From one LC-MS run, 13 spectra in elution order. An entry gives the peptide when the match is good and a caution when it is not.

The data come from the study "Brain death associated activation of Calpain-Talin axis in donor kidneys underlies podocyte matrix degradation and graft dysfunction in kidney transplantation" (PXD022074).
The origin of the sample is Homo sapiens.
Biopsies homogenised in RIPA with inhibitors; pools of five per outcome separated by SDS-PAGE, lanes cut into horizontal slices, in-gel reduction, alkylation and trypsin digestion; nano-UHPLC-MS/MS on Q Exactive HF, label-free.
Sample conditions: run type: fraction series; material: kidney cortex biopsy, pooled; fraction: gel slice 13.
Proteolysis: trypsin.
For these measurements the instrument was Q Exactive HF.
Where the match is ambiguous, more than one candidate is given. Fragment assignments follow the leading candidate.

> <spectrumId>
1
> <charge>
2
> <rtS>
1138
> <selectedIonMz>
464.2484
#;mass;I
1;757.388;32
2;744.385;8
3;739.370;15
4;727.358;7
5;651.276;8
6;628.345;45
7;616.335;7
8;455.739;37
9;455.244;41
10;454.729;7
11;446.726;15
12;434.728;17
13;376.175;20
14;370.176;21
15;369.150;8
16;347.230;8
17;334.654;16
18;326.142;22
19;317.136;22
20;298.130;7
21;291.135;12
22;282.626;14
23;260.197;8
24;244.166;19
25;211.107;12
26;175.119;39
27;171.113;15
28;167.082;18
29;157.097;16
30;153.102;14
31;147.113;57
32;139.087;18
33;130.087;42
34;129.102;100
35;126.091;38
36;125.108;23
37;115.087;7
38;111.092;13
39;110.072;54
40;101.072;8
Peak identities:
| m/z | ion |
|---|---|
| 110.072 | H immonium |
| 129.102 | y1-H2O |
| 130.087 | y1-NH3 |
| 147.113 | y1 |
| 171.113 | b1 |
| 260.197 | y2 |
| 282.626 | b5-NH3 2+ |
| 291.135 | b5 2+ |
| 326.142 | b6-NH3 2+ |
| 334.654 | b6 2+ |
| 347.230 | y3 |
| 369.150 | internal SGHS |
| 455.244 | precursor-H2O 2+ |
| 455.739 | precursor-NH3 2+ |
| 628.345 | y6 |
| 651.276 | b6-NH3 |
| 739.370 | y7-H2O |
| 757.388 | y7 |
Rank 1: (+42.01)-KESGHSLK (90%)
Modifications: acetylation on the N-terminus | Molecular formula: C39H66N12O14 | Theoretical neutral mass: 926.4821 Da | Error: +0.1 ppm | Measured neutral mass: 926.482 Da

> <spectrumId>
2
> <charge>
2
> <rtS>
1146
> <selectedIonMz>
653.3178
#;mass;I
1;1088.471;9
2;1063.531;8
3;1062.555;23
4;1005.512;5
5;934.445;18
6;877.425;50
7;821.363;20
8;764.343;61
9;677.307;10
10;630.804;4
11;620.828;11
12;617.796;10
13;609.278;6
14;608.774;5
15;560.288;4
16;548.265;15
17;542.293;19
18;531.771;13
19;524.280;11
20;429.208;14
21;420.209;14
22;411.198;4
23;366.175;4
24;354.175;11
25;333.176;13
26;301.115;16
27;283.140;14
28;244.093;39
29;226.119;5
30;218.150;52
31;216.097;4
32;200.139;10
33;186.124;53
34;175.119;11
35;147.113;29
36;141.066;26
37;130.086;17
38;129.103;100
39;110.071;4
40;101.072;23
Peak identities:
| m/z | ion |
|---|---|
| 101.072 | Q immonium |
| 129.103 | y1-H2O |
| 130.086 | y1-NH3 |
| 147.113 | y1 |
| 186.124 | internal GK |
| 200.139 | y2-H2O |
| 216.097 | a2 |
| 218.150 | y2 |
| 244.093 | b2 |
| 301.115 | b3 |
| 333.176 | y3 |
| 411.198 | b4-H2O |
| 420.209 | y4 |
| 429.208 | b4 |
| 524.280 | b5-H2O |
| 531.771 | y10 2+ |
| 542.293 | b5 |
| 548.265 | y5 |
| 609.278 | y11-NH3 2+ |
| 617.796 | y11 2+ |
| 677.307 | y6 |
| 764.343 | y7 |
| 877.425 | y8 |
| 1005.512 | y9 |
| 1062.555 | y10 |
| 1088.471 | b10 |
Rank 1: AD(+57.02)GKISEQSDAK (50%); else (+57.02)-ADGKISEQSDAK (20%)
Same sequence; the site is what is uncertain.
Measured neutral mass: 1304.621 Da

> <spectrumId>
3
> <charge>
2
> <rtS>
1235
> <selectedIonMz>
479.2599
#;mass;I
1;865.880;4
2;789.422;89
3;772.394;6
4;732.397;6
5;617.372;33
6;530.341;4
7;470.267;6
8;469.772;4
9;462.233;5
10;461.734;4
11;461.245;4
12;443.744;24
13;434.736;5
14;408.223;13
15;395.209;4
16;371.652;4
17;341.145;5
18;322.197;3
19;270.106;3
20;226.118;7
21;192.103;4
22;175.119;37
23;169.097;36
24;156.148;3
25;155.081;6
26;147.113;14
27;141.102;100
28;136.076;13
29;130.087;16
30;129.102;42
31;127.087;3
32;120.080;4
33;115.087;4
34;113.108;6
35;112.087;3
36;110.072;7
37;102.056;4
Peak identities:
| m/z | ion |
|---|---|
| 112.087 | R-NH3 immonium |
| 141.102 | a2 |
| 169.097 | b2 |
| 175.119 | y1 |
| 226.118 | b3 |
| 341.145 | b4 |
| 395.209 | y7 2+ |
| 530.341 | y4 |
| 617.372 | y5 |
| 732.397 | y6 |
| 772.394 | y7-NH3 |
| 789.422 | y7 |
Rank 1: (+26.02)-AAGDSNLKR (50%)
Measured neutral mass: 956.505 Da

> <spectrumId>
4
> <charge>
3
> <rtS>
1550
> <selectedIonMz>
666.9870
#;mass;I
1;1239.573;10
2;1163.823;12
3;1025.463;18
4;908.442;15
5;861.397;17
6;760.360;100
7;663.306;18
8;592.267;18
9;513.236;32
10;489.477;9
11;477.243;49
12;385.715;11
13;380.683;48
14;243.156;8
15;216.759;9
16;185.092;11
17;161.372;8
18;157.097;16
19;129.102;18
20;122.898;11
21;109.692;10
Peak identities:
| m/z | ion |
|---|---|
| 157.097 | a2 |
| 185.092 | b2 |
| 380.683 | y7 2+ |
| 477.243 | y4 |
| 513.236 | b10 2+ |
| 592.267 | y5 |
| 663.306 | y6 |
| 760.360 | y7 |
| 861.397 | y8 |
| 1025.463 | b10 |
Rank 1: SPPREGSQGELTPAN(+0.98)SQSR (90%)
Modifications: deamidation on N15 | Molecular formula: C80H131N27O33 | Theoretical neutral mass: 1997.9403 Da | Error: -0.5 ppm | Measured neutral mass: 1997.939 Da

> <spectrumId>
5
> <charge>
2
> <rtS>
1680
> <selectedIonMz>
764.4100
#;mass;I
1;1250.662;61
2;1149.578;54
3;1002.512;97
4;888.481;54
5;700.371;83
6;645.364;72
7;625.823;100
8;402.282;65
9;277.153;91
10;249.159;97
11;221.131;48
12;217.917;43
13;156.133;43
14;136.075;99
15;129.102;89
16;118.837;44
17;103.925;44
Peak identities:
| m/z | ion |
|---|---|
| 129.102 | y1-H2O |
| 136.075 | Y immonium |
| 249.159 | a2 |
| 277.153 | b2 |
| 402.282 | y3 |
| 625.823 | y10 2+ |
| 645.364 | y5 |
| 888.481 | y7 |
| 1002.512 | y8 |
| 1149.578 | y9 |
| 1250.662 | y10 |
Rank 1: IYTFNKDQDRVK isolated at M+1 (90%)
Modifications: none | Molecular formula: C68H107N19O21 | Theoretical neutral mass: 1525.7889 Da | Measured neutral mass: 1526.805 Da (M+1 peak)

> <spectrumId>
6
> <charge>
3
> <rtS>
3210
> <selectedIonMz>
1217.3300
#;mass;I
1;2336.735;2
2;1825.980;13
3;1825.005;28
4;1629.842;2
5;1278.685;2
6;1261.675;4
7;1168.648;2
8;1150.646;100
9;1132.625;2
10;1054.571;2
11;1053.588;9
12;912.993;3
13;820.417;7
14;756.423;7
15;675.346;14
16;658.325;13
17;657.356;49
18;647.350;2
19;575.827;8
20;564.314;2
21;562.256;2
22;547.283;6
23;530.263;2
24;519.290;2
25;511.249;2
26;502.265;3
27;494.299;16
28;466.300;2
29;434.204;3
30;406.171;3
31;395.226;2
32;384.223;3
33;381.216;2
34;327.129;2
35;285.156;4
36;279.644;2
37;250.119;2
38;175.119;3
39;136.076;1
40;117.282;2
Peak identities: none
Rank 1: no reliable match
Measured neutral mass: 3648.968 Da

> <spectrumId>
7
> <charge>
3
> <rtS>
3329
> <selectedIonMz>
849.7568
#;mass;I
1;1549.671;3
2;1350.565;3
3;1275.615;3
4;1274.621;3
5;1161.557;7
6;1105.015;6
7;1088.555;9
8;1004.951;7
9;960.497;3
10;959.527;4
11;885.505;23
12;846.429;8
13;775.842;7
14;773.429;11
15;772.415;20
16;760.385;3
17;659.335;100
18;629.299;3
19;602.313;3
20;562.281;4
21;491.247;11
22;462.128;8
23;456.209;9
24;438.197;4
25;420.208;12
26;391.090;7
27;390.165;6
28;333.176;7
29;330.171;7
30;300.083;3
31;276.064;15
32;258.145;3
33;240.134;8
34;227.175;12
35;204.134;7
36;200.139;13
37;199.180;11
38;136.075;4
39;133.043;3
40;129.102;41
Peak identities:
| m/z | ion |
|---|---|
| 129.102 | y1-H2O |
| 133.043 | C(cam) immonium |
| 136.075 | Y immonium |
| 199.180 | internal IL-CO |
| 200.139 | b2 |
| 227.175 | internal IL |
| 240.134 | internal PAA |
| 258.145 | internal GSI |
| 276.064 | internal DC(+57.02) |
| 330.171 | y6 2+ |
| 333.176 | y2 |
| 390.165 | internal PYE |
| 391.090 | internal DC(+57.02)D |
| 420.208 | y3 |
| 462.128 | internal ADC(+57.02)D |
| 491.247 | y4 |
| 562.281 | y5 |
| 629.299 | b6-NH3 |
| 659.335 | y6 |
| 772.415 | y7 |
| 846.429 | b8 |
| 885.505 | y8 |
| 959.527 | b9 |
| 1088.555 | b10 |
| 1274.621 | b12 |
| 1275.615 | b12 isotope |
| 1549.671 | b14 |
Rank 1: AKPYEGSILEADC(+57.02)DILIPAASE(+57.02)K (60%); else AKPYEGSILEADC(+57.02)DILIPAASEK(+57.02) (15%)
Same sequence; the site is what is uncertain.
Measured neutral mass: 2546.249 Da

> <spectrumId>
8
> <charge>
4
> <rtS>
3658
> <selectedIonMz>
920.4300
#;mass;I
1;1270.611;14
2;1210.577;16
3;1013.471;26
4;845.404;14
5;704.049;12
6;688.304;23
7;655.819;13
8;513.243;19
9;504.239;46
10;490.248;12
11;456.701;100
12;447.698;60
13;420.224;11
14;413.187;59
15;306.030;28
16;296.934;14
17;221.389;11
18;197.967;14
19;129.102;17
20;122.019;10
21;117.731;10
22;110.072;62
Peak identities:
| m/z | ion |
|---|---|
| 110.072 | H immonium |
| 129.102 | y1-H2O |
| 413.187 | b6 2+ |
| 420.224 | y3 |
| 447.698 | b7-H2O 2+ |
| 456.701 | b7 2+ |
| 504.239 | b8-H2O 2+ |
| 513.243 | b8 2+ |
| 655.819 | b11 2+ |
| 688.304 | b5 |
| 1013.471 | y8 |
Rank 1: C(+57.02)REEIHSLLGDGASITWNHLDQMPYTTMC(+57.02)IK isolated at M+2 (40%); else C(+57.02)REEIHSLLGDGASITWN(+0.98)HLDQMPYTTMC(+57.02)IK isolated at M+1 (15%)
Either deamidation, or the instrument picked a heavier isotope.
Measured neutral mass: 3677.691 Da (M+2 peak)

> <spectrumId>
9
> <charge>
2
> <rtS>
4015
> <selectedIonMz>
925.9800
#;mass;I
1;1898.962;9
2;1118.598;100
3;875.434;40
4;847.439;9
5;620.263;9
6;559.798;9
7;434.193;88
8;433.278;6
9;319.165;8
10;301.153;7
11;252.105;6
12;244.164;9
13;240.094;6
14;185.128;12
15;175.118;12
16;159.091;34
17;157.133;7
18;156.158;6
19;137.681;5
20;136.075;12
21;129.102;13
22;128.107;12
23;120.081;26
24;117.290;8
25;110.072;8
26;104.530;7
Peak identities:
| m/z | ion |
|---|---|
| 110.072 | H immonium |
| 128.107 | a1 |
| 129.102 | y1-H2O |
| 136.075 | Y immonium |
| 159.091 | W immonium |
| 244.164 | y2 |
| 301.153 | b2-H2O |
| 319.165 | b2 |
| 434.193 | b3 |
| 559.798 | y10 2+ |
| 620.263 | b4 |
| 1118.598 | y10 |
Rank 1: (+42.01)-LYDWIPQNDLLGHPK (35%)
Measured neutral mass: 1849.945 Da

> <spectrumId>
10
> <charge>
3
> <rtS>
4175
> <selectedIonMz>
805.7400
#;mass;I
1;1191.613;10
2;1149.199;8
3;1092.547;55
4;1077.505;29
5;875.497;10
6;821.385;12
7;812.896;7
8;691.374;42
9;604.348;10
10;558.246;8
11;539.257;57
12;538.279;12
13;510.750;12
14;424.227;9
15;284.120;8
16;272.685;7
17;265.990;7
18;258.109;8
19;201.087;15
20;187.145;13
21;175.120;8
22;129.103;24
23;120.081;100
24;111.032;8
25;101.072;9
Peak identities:
| m/z | ion |
|---|---|
| 101.072 | Q immonium |
| 120.081 | F immonium |
| 175.120 | y1 |
| 258.109 | internal DAA |
| 424.227 | b3 |
| 510.750 | b9 2+ |
| 538.279 | b4 |
| 539.257 | b10 2+ |
| 604.348 | y5 |
| 691.374 | y6 |
| 821.385 | b7 |
| 875.497 | y8 |
| 1077.505 | b10 |
| 1092.547 | y10 |
| 1191.613 | y11 |
Rank 1: (+26.02)-FLHNPDAAQGFVGC(+57.02)ALSSTIQR (80%)
Measured neutral mass: 2414.198 Da

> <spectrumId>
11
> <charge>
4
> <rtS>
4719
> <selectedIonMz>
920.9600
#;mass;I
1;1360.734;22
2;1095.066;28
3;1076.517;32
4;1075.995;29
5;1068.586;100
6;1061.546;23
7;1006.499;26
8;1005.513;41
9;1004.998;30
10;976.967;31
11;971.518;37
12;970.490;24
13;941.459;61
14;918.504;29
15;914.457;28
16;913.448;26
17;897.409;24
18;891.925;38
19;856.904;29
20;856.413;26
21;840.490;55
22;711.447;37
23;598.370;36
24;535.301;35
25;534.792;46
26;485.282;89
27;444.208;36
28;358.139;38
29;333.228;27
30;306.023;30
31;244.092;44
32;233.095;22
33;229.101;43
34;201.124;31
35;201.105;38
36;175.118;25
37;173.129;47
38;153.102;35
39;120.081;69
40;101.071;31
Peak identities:
| m/z | ion |
|---|---|
| 101.071 | Q immonium |
| 120.081 | F immonium |
| 175.118 | y1 |
| 233.095 | b2 |
| 358.139 | internal PME |
| 485.282 | y4 |
| 534.792 | y9 2+ |
| 598.370 | y5 |
| 711.447 | y6 |
| 840.490 | y7 |
| 971.518 | y8 |
| 1068.586 | y9 |
Rank 1: TMLFN(+0.98)IHSLEWDKQLC(+57.02)EFFGIPMEILPNVR isolated at M+2 (45%); else TMLFNIHSLEWDKQLC(+57.02)EFFGIPMEILPNVR isolated at M+3 (30%); else TMLFNIHSLEWDKQ(+0.98)LC(+57.02)EFFGIPMEILPNVR isolated at M+2 (10%)
Either deamidation, or the instrument picked a heavier isotope.
Measured neutral mass: 3679.811 Da (M+2 peak)

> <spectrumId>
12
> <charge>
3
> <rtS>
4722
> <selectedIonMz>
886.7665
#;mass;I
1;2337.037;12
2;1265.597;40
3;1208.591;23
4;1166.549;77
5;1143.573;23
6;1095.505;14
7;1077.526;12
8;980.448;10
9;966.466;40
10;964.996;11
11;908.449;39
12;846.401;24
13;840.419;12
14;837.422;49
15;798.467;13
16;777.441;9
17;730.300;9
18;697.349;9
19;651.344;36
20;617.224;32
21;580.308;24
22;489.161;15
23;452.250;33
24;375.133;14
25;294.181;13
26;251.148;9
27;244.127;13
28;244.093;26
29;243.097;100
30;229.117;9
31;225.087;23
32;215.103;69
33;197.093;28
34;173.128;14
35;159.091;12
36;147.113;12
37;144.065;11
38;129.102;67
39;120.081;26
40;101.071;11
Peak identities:
| m/z | ion |
|---|---|
| 101.071 | Q immonium |
| 120.081 | F immonium |
| 129.102 | y1-H2O |
| 147.113 | y1 |
| 159.091 | W immonium |
| 215.103 | a2 |
| 225.087 | b2-H2O |
| 229.117 | internal LD |
| 243.097 | b2 |
| 244.093 | internal DQ |
| 244.127 | internal DK |
| 251.148 | internal LH |
| 294.181 | y2 |
| 375.133 | internal MDQ |
| 452.250 | y4 |
| 489.161 | b4 |
| 580.308 | y5 |
| 617.224 | b5 |
| 651.344 | y6 |
| 697.349 | b12 2+ |
| 730.300 | b6 |
| 837.422 | y7 |
| 908.449 | y16 2+ |
| 964.996 | y17 2+ |
| 966.466 | y8 |
| 980.448 | b8 |
| 1095.505 | y9 |
| 1166.549 | y10 |
| 1208.591 | y21 2+ |
Rank 1: (+42.01)-AEMDQILHGLDKVAEEWAQGTFK (80%)
Measured neutral mass: 2657.278 Da

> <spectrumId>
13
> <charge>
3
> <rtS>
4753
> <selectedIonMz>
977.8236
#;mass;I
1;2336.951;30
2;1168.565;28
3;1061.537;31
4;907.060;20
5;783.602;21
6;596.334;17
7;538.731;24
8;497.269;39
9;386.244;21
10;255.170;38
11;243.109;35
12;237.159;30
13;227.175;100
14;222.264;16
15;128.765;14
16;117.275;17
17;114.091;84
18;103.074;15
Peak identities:
| m/z | ion |
|---|---|
| 227.175 | b2 |
| 1061.537 | y17 2+ |
Rank 1: LLC(+57.02)DIGHSEEKLGFHYEDIIIC(+57.02)LR isolated at M+1 (60%)
Measured neutral mass: 2930.449 Da (M+1 peak)